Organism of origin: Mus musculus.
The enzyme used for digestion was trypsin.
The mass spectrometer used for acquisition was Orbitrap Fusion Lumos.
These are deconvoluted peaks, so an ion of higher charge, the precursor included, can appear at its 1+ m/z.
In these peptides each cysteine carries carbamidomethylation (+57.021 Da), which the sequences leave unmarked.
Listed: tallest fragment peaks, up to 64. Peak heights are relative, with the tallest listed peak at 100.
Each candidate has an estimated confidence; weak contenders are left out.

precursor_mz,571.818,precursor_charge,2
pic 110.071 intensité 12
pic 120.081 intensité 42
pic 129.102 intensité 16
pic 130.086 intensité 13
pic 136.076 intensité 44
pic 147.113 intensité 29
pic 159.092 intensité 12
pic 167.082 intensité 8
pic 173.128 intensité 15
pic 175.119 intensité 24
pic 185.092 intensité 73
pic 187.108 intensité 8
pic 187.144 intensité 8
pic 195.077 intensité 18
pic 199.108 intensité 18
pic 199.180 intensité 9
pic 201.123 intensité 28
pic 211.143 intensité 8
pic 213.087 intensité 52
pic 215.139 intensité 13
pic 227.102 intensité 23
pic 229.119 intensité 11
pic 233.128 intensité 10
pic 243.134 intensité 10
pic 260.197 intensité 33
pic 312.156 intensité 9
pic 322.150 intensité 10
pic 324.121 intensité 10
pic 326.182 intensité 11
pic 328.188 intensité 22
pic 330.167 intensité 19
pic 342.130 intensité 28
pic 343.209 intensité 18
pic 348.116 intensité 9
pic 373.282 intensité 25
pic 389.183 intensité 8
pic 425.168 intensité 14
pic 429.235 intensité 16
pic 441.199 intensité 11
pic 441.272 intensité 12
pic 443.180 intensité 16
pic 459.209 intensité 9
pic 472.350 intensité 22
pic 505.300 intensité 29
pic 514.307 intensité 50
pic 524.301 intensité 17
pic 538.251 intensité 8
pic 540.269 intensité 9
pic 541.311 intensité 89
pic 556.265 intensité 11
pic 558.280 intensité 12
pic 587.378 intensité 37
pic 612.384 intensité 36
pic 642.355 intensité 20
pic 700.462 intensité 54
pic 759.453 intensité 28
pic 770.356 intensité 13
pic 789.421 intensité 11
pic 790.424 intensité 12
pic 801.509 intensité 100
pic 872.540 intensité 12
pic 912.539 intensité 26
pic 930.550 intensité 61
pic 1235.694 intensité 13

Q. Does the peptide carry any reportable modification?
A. No.

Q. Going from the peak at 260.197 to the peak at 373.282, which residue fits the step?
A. That is a gap of 113.085, so it matches leucine or isoleucine (L/I) (residue mass 113.084).

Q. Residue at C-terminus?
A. Lysine (K)

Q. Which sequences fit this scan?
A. DPETLDVLLK
Confidence: high

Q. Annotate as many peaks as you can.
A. 147.11 is y1+, 260.20 is y2+, 373.28 is y3+, 472.35 is y4+, 587.38 is y5+, 700.46 is y6+, 801.51 is y7+, 930.55 is y8+, 514.31 is y9++, 213.09 is b2+, 342.13 is b3+, 443.18 is b4+, 556.27 is b5+, 770.36 is b7+, 129.10 is y1-H2O+, 130.09 is y1-NH3+, 912.54 is y8-H2O+, 505.30 is y9-H2O++, 195.08 is b2-H2O+, 324.12 is b3-H2O+, 425.17 is b4-H2O+, 538.25 is b5-H2O+, 185.09 is a2+, 187.14 is int(TL-CO), 199.11 is int(PE-CO), 201.12 is int(LD-CO), 215.14 is int(TL), 227.10 is int(PE), 229.12 is int(LD), 312.16 is int(TLD-H2O), 328.19 is int(LDV), 330.17 is int(TLD), 429.24 is int(TLDV), 441.27 is int(LDVL), 459.21 is int(ETLD)